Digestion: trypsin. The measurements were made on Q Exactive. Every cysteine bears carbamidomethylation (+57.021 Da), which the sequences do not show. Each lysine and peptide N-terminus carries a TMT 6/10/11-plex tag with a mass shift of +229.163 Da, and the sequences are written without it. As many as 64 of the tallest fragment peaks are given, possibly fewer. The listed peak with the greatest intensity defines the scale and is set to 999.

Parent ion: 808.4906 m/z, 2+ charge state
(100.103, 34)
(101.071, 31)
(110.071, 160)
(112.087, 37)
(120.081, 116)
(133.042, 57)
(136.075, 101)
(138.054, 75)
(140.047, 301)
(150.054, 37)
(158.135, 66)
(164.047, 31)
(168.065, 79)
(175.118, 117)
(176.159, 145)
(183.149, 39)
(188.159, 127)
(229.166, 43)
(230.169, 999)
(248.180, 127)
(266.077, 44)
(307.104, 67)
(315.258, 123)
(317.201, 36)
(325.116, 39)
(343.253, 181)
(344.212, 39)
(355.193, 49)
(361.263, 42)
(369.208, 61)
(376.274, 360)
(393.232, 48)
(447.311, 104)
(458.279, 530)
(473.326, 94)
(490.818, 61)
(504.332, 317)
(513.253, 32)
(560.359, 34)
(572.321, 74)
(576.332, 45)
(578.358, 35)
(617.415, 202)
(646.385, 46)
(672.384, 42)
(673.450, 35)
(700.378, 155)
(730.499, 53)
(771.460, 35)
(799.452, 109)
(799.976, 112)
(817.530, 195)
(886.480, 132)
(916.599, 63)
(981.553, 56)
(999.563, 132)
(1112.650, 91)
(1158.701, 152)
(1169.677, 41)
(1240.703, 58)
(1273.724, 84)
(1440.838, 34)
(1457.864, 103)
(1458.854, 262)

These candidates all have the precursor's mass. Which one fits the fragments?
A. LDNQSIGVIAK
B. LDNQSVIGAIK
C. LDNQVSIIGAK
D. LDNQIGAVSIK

Answer: C

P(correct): 0.99
Interpreted peaks:
- 376.27: y1
- 447.31: y2
- 504.33: y3
- 617.42: y4
- 730.50: y5
- 817.53: y6
- 916.60: y7
- 1158.70: y9
- 1273.72: y10
- 343.25: b1
- 458.28: b2
- 572.32: b3
- 700.38: b4
- 799.45: b5
- 886.48: b6
- 999.56: b7
- 1112.65: b8
- 1169.68: b9
- 1240.70: b10
- 981.55: b7-H2O
- 315.26: a1
- 672.38: a4
- 799.98: p-NH3++
- 101.07: Imm-Q
- 230.17: whole tag